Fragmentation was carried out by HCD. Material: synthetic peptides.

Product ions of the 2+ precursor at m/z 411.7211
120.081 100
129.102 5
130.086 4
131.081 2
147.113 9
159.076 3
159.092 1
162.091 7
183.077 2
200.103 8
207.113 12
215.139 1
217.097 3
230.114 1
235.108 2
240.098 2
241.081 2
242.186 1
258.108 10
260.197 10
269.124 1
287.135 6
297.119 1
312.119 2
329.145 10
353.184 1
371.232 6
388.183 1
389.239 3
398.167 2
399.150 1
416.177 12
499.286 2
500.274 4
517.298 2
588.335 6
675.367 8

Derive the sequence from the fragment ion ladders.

Neutral precursor mass: 821.428 Da, from m/z 411.7211 at charge 2+.

y ladder (C-terminus first), start = water + proton (19.018):
y1 147.113: +128.095 = K
y2 260.197: +113.084 = L/I
y3 389.239: +129.042 = E
y4 517.298: +128.059 = Q
y5 588.335: +71.037 = A
y6 675.367: +87.032 = S
Last y ion to whole peptide (MH+): 147.07 = F

Result: FSAQEIK, 821.428 Da (calculated). Caveat: nothing in these steps tells L from I.

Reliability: almost certain
Ion assignments: 120.081 -> imm(F), 129.102 -> y1-H2O+, 130.086 -> y1-NH3+, 131.081 -> int(SA-CO), 147.113 -> y1+, 159.076 -> int(SA), 200.103 -> int(AQ), 207.113 -> a2+, 217.097 -> b2-H2O+, 230.114 -> int(QE-CO), 235.108 -> b2+, 240.098 -> int(QE-H2O), 242.186 -> y2-H2O+, 258.108 -> int(QE), 260.197 -> y2+, 269.124 -> int(SAQ-H2O), 287.135 -> int(SAQ), 329.145 -> int(AQE), 371.232 -> y3-H2O+, 389.239 -> y3+, 416.177 -> int(SAQE), 499.286 -> y4-H2O+, 500.274 -> y4-NH3+, 517.298 -> y4+, 588.335 -> y5+, 675.367 -> y6+